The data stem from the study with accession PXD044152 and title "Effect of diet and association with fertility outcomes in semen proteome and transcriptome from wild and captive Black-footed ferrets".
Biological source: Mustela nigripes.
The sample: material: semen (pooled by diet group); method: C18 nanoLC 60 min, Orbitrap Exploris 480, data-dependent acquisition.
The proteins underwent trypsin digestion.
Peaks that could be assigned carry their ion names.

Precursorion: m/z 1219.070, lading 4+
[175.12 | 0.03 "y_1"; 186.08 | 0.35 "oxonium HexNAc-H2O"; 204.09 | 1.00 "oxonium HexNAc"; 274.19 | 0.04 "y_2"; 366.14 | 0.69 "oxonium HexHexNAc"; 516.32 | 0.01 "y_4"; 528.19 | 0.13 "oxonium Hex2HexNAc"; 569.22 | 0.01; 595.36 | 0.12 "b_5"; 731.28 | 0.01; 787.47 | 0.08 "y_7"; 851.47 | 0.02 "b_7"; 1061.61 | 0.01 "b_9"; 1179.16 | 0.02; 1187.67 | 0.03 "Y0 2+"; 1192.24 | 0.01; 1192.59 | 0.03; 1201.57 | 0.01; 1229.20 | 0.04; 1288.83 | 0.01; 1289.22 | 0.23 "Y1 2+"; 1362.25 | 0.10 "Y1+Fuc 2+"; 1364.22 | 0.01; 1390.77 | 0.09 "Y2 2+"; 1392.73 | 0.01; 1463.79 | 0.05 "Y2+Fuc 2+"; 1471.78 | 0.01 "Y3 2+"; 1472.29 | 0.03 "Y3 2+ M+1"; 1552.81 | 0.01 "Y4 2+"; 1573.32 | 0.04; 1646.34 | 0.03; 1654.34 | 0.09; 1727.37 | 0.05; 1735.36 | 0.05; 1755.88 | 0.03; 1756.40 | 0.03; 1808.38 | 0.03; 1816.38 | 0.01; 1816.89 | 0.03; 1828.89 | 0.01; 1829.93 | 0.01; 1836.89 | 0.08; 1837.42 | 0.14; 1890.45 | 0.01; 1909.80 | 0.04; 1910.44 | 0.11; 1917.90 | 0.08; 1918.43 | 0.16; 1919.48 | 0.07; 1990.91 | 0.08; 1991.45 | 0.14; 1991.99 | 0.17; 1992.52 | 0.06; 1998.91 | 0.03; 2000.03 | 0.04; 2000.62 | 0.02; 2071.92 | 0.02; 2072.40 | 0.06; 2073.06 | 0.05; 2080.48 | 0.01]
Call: LLRPDQQPIILAN(+2498.90)DSAILEVR - 90%
Monoisotopic mass: 4872.2419 Da | Share of listed intensity explained: 61% | Protein match: Sperm acrosome membrane-associated protein 1 (SPACA1, A0A8U0N595)